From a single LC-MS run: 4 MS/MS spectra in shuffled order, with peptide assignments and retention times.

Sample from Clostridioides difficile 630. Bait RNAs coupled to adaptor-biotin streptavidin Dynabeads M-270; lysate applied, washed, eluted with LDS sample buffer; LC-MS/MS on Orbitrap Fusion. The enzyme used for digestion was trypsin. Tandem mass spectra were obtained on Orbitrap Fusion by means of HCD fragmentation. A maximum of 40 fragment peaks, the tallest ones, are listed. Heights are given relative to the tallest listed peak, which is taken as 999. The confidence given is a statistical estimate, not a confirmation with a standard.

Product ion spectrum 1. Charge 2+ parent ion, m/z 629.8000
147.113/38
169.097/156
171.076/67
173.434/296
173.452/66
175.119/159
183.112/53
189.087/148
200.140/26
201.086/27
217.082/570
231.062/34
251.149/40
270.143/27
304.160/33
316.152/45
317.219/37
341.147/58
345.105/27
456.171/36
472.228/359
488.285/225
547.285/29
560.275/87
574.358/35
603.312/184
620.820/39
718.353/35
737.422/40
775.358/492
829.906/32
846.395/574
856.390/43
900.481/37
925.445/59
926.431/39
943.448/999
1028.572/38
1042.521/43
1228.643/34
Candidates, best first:
1. TDVPAGDDALER - 0.99
Assignments: 169.097 int(PA); 175.119 y1; 189.087 a2; 217.082 b2; 231.062 int(DD); 304.160 y2; 316.152 b3; 341.147 int(PAGD); 456.171 int(PAGDD); 472.228 y9++; 488.285 y4; 603.312 y5; 775.358 y7; 846.395 y8; 925.445 y9-H2O; 943.448 y9; 1042.521 y10
RT (min): 22.5

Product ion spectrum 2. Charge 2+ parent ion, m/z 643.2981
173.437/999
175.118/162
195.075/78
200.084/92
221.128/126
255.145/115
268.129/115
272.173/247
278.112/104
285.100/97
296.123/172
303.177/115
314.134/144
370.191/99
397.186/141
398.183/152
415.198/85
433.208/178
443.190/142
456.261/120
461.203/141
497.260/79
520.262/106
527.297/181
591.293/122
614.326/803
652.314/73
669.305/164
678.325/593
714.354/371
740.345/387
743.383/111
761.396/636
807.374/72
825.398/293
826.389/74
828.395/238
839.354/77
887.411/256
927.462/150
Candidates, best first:
1. (-17.03)-QTTFFSATM(+15.99)PR - 0.99
Assignments: 175.118 y1; 195.075 b2-H2O; 255.145 y2-NH3; 272.173 y2; 296.123 b3-H2O; 314.134 b3; 433.208 a4; 443.190 b4-H2O; 461.203 b4; 520.262 y4; 527.297 y5-CH4SO; 591.293 y5; 614.326 y6-CH4SO; 678.325 y6; 761.396 y7-CH4SO; 807.374 y7-H2O; 825.398 y7
RT (min): 32.0

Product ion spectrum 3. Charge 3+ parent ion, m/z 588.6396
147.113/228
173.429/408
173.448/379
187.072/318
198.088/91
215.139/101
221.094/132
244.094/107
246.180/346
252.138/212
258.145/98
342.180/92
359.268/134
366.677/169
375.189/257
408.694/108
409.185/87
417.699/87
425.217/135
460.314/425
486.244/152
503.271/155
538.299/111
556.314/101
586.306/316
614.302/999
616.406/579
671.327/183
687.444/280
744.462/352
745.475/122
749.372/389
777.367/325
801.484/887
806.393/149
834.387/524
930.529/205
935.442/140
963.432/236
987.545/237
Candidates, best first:
1. SQRGGQYGEGGAGVTIVK - 0.99
Assignments: 147.113 y1; 187.072 int(GE); 198.088 b2-H2O; 215.139 int(TI); 221.094 int(YG); 244.094 int(GEG); 246.180 y2; 258.145 int(GVT); 359.268 y3; 408.694 b8-H2O++; 409.185 b8-NH3++; 417.699 b8++; 460.314 y4; 486.244 b5; 586.306 a6; 614.302 b6; 616.406 y6; 687.444 y7; 744.462 y8; 749.372 a7; 777.367 b7; 801.484 y9; 806.393 a8; 834.387 b8; 930.529 y10; 935.442 a9; 963.432 b9; 987.545 y11
RT (min): 21.8

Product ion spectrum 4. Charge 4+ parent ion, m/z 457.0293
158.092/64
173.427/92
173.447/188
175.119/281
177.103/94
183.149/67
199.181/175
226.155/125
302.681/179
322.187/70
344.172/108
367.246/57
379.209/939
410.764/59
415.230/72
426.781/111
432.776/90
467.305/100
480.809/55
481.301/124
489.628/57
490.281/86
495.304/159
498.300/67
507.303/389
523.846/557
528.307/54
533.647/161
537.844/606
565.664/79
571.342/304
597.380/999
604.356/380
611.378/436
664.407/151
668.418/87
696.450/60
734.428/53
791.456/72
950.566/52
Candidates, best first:
1. LIDRPIRPLFPKGFR - 0.99
Assignments: 158.092 y1-NH3; 175.119 y1; 199.181 a2; 226.155 int(PK); 302.681 y5++; 322.187 y2; 367.246 int(RPI); 379.209 y3; 432.776 b7++; 481.301 b8++; 490.281 y4-NH3; 495.304 y12+++; 498.300 b4; 507.303 y4; 533.647 y13+++; 537.844 b9++; 571.342 y14+++; 604.356 y5; 611.378 b10++; 664.407 y11++; 791.456 y13-NH3++
RT (min): 26.7